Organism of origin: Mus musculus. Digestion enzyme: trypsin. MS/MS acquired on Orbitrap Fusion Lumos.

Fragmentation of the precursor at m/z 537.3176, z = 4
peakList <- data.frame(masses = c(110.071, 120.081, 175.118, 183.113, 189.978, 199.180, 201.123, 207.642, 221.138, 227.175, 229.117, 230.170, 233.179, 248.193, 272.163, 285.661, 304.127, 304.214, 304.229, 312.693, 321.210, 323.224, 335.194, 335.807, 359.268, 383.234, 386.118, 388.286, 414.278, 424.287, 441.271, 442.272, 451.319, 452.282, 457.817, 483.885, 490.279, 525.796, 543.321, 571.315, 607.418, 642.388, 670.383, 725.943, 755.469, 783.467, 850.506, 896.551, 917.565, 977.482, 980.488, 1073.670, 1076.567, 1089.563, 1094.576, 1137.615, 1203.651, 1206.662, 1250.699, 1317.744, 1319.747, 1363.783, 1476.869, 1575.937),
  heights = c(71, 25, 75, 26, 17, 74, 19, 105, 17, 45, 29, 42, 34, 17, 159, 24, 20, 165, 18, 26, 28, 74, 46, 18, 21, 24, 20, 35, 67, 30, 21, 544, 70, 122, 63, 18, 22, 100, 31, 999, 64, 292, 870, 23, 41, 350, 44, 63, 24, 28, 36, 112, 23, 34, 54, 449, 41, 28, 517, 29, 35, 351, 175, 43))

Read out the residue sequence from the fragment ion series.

For precursor m/z 537.3176 and charge 4+: neutral mass 2145.241 Da.

y ladder, starting at 19.018 for water plus a proton, read from the C-terminus:
y1 175.118: +156.100 = R
y2 607.418: +432.300 = K(+304.21)
y4 850.506: +243.088 = possibly D + Q, or E + N, or G + W (order not shown)
y ion 1137.615: +287.109 = possibly T + W (order not shown)
y ion 1250.699: +113.084 = L/I
y ion 1363.783: +113.084 = L/I
y ion 1476.869: +113.086 = L/I
y ion 1575.937: +99.068 = V
From the last y ion to the intact peptide (MH+): 570.31 = possibly E + H, after taking off the terminal +304.21 (order not shown)

b series, N-terminal end first, starting from the mass of a proton (1.007):
b1 442.272: +441.265 = H with the terminal +304.21
b2 571.315: +129.043 = E
b3 670.383: +99.068 = V
b4 783.467: +113.084 = L/I
b5 896.551: +113.084 = L/I

Result: (tmtpro)-HEVLLL<287.109><243.088>K(tmtpro)R, incomplete where a mass is shown. L is written for L/I.

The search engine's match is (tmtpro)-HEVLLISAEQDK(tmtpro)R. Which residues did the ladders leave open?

SAE accounts for the 287.109 gap (calc. 287.112).
QD accounts for the 243.088 gap (calc. 243.086).
Its calculated mass is 2145.240 Da, and the precursor gives 2145.241.

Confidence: 99%
Explained peaks: 175.118 y(1) +R, 607.418 y(2) +K(tmtpro), 304.214 y(2)++, 850.506 y(4) +QD, 490.279 y(5)++ +E, 525.796 y(6)++ +A, 1137.615 y(7) +S, 1250.699 y(8) +I, 1363.783 y(9) +L, 1476.869 y(10) +L, 1575.937 y(11) +V, 442.272 b(1) +(tmtpro)-H, 571.315 b(2) +E, 670.383 b(3) +V, 783.467 b(4) +L, 896.551 b(5) +L, 383.234 b(4)-H2O++, 414.278 a(1), 543.321 a(2), 642.388 a(3), 755.469 a(4), 183.113 internal-IS-H2O, 199.180 internal-LL-CO, 201.123 internal-IS, 227.175 internal-LL, 229.117 internal-EV, 110.071 imm H